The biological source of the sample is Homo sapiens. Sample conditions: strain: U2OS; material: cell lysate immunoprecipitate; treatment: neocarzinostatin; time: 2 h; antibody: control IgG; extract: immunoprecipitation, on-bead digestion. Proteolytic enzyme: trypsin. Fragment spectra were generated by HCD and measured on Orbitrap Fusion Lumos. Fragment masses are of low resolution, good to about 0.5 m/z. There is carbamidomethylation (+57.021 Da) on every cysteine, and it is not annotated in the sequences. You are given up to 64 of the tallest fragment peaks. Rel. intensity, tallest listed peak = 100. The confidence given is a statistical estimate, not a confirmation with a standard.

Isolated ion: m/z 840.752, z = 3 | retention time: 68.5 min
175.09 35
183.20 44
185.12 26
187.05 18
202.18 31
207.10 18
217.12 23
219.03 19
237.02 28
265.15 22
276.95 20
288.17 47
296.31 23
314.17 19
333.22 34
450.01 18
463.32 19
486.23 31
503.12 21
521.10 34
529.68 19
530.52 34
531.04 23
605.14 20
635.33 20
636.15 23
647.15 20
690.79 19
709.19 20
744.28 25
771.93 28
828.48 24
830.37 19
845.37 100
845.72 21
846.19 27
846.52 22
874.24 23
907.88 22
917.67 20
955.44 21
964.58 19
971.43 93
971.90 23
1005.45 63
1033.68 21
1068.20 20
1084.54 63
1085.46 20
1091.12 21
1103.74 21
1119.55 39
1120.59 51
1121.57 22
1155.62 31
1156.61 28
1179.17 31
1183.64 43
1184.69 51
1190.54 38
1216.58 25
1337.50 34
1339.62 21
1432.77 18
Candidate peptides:
* NNRTWVAELVFANCPLNGTSTR | high
Monoisotopic mass: 2519.2339 Da | Cleavages seen: 11 of 21 | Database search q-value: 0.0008 | Protein: Mediator of RNA polymerase II transcription subunit 14 (MED14, O60244) | Location: 716-737 | Protein's organism: Homo sapiens
Marked peaks:
y8: 845.37
b8: 971.43
b9: 1084.54
y9: 1005.45
b10: 1183.64
y10: 1119.55
y11: 1190.54
y1: 175.09
y5: 521.10
y12: 1337.50
b4: 486.23
a10: 1155.62
y8-NH3: 828.48
b9 isotope: 1085.46
y6: 635.33